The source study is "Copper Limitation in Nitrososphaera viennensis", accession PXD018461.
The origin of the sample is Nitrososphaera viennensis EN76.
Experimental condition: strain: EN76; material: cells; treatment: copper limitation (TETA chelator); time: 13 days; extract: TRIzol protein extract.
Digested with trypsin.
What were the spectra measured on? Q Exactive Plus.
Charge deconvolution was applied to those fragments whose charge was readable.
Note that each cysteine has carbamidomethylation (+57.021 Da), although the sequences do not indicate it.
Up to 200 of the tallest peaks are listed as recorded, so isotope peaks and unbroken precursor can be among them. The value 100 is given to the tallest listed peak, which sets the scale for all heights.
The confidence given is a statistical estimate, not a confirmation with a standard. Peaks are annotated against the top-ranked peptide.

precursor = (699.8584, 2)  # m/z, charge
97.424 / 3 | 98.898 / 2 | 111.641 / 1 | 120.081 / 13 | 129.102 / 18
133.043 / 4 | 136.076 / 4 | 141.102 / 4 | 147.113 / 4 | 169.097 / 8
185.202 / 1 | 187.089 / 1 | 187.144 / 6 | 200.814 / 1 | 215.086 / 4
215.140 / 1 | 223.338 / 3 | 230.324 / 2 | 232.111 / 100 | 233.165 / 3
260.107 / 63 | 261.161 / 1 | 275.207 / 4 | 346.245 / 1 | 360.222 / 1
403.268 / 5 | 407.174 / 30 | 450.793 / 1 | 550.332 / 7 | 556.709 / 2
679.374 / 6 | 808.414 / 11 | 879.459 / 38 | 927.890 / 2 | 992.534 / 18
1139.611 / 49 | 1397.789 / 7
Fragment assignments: imm(F) (120.081); y1-18 (129.102); a1 (133.043); y1 (147.113); a2 (232.111); int(FL-28) (233.165); b2 (260.107); int(FL) (261.161); y2 (275.207); y3 (346.245); y4 (403.268); b3 (407.174); y5 (550.332); y6 (679.374); y7 (808.414); y8 (879.459); y9 (992.534); y10 (1139.611)
Peptide candidates:
1) CVFLAEEFGAKK | almost certain, 99%
Mods: only the fixed ones | Chemical formula: C64H99N15O18S | Theoretical neutral mass: 1397.7013 Da | Share of listed intensity explained: 87% | Backbone bonds with an ion: 10 of 11 | Neutral mass: 1397.702 Da